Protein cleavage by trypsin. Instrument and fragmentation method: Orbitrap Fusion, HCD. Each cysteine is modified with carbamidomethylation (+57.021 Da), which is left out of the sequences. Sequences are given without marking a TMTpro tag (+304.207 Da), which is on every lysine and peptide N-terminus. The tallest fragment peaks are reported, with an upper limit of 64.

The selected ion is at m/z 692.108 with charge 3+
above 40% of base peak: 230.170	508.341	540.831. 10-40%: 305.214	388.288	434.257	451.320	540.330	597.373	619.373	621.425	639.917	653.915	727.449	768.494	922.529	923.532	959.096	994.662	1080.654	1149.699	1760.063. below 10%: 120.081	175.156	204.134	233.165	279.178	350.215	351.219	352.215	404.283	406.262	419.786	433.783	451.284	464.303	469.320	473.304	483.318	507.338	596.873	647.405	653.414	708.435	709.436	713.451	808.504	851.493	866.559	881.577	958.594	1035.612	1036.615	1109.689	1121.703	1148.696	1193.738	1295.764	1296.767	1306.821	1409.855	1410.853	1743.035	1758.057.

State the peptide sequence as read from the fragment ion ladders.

The precursor is at m/z 692.108, its charge is 3+, and its neutral mass is 2073.302 Da.

From a start of water plus a proton (19.018), the y ions read from the C-terminal end:
y1 451.320: +432.302 = K(+304.21)
y2 508.341: +57.021 = G
y3 621.425: +113.084 = L/I
y4 768.494: +147.069 = F
y5 881.577: +113.083 = L/I
y6 994.662: +113.085 = L/I
y7 1109.689: +115.027 = D
How far from the last y ion to MH+? 964.62 = unidentified residues

b-ion series, N-terminus onward, starting at 1.007 (a proton):
b1 434.257: +433.250 = E with the terminal +304.21
b2 866.559: +432.302 = K(+304.21)
b4 1080.654: +214.095 = tentatively D + V, order unknown
b5 1193.738: +113.084 = L/I
b6 1306.821: +113.083 = L/I

Given the precursor mass, the b ion at 866.559 and the y ion at 1109.689 break bonds that are 99.07 apart: V

The matched peptide is EKVDLLFLGK, calculated mass 2073.302 Da. Note that the steps do not separate L from I.

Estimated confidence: 99%
Fragment annotation: F immonium (120.081), whole tag (305.214), a1 (406.262), b2(2+) (433.783), b1 (434.257), y1 (451.320), b3(2+) (483.318), y2 (508.341), b4(2+) (540.831), b5(2+) (597.373), y3 (621.425), int(KVD) (647.405), b6(2+) (653.915), b7(2+) (727.449), y4 (768.494), b2 (866.559), y5 (881.577), y6 (994.662), b4 (1080.654), y7 (1109.689), b5 (1193.738), b6 (1306.821)